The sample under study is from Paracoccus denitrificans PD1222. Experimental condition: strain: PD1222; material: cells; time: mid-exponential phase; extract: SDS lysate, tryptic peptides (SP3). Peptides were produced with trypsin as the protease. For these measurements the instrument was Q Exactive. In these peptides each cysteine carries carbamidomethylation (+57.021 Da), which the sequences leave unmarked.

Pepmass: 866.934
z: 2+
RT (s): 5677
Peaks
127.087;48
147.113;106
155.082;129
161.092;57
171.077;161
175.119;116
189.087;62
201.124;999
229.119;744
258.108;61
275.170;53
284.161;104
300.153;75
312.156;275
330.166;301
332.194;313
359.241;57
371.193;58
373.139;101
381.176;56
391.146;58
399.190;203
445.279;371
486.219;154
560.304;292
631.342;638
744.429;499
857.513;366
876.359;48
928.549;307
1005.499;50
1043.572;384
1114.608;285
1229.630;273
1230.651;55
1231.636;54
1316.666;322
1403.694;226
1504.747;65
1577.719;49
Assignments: y1 +K (147.113), y2 +Q (275.170), y3 +G (332.194), y4 +L (445.279), y5 +D (560.304), y6 +A (631.342), y7 +I (744.429), y8 +L (857.513), y9 +A (928.549), y10 +D (1043.572), y11 +A (1114.608), y12 +D (1229.630), y13 +S (1316.666), y14 +S (1403.694), y15 +T (1504.747), b2 +DL (229.119), b3 +T (330.166), b9 (876.359), b3-H2O (312.156), b4-H2O (399.190), b5-H2O (486.219), a2 (201.124), TS-CO internal (161.092), TS-H2O internal (171.077), TS internal (189.087), ADA internal (258.108), DAL internal (300.153), ADAL internal (371.193), TSSD internal (391.146)
Best hit: DLTSSDADALIADLGQK (prob. 0.99)
Formula: C72H121N19O30; Monoisotopic mass: 1731.8527 Da; Explained intensity: 90%; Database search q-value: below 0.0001; Observed mass: 1731.853 Da; Stretches of unproven order: D1-L2